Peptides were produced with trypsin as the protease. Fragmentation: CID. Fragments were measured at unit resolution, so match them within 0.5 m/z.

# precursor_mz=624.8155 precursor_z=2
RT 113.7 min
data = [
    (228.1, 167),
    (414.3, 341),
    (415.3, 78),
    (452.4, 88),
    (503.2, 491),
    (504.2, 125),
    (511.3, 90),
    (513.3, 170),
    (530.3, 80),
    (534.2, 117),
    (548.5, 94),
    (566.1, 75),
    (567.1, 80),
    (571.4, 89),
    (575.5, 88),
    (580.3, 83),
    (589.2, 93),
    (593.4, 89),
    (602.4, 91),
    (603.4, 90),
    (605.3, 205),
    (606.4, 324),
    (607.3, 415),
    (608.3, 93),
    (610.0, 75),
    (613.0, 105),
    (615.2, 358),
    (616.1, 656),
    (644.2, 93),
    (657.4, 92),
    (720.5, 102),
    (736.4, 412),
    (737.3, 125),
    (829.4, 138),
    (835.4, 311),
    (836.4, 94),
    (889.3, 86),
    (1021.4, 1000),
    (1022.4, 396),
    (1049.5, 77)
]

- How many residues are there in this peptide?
  10 amino acid residues.

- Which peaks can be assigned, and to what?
  y4 at 534.2, y5 +A at 605.3, y6 +M at 736.4, y7 +V at 835.4, y8 +W at 1021.4, y8²⁺ at 511.3, y9²⁺ +Q at 575.5, b2 +VQ at 228.1, b3 +W at 414.3, b4 +V at 513.3, b5 +M at 644.2, y9-H2O²⁺ at 566.1, precursor-H2O²⁺ at 616.1, b3 iso1 at 415.3, y6 iso1 at 737.3, y7 iso1 at 836.4, y8 iso1 at 1022.4

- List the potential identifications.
  VQWVMADMIR
Probability correct: 0.99
Alternatives: none

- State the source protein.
  Receptor ligand binding region domain-containing protein (A0A8W8KBL8), residues 280 to 289.

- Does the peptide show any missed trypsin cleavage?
  No missed cleavages.